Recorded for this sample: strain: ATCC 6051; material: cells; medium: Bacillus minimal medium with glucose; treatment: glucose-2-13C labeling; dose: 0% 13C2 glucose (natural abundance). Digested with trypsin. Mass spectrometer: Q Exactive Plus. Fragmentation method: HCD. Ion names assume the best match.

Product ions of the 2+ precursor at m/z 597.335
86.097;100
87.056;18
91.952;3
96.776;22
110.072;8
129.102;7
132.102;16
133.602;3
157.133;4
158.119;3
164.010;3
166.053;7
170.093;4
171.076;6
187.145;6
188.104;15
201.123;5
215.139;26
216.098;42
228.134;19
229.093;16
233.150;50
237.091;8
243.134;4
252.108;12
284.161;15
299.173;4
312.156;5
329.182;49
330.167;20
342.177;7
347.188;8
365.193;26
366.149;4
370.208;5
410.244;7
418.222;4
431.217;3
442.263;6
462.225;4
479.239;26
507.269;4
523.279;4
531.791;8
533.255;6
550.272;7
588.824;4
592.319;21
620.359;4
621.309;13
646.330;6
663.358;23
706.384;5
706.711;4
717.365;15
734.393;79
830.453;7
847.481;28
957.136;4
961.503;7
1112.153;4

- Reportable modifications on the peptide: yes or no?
  None to report.

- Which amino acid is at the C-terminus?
  Leucine or isoleucine (L/I)

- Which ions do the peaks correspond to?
  y(1) +L at 132.102, y(2) +T at 233.150, y(3) +N at 347.188, b(2) +IN at 228.134, b(3) +H at 365.193, b(4) +N at 479.239, b(5) +I at 592.319, b(6) +A at 663.358, b(7) +A at 734.393, b(8) +L at 847.481, b(10)++ +NT at 531.791, y(2)-H2O at 215.139, y(3)-H2O at 329.182, y(3)-NH3 at 330.167, y(4)-H2O at 442.263, b(6)-NH3 at 646.330, b(7)-NH3 at 717.365, b(8)-NH3 at 830.453, b(10)-NH3++ at 523.279, precursor-NH3++ at 588.824, NT-CO internal at 188.104, NT internal at 216.098, NH internal at 252.108, NIA internal at 299.173, NHN internal at 366.149, NIAA internal at 370.208, imm. L/I at 86.097, imm. N at 87.056, imm. H at 110.072

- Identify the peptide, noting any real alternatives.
  INHNIAALNTL
Assignment confidence: 0.99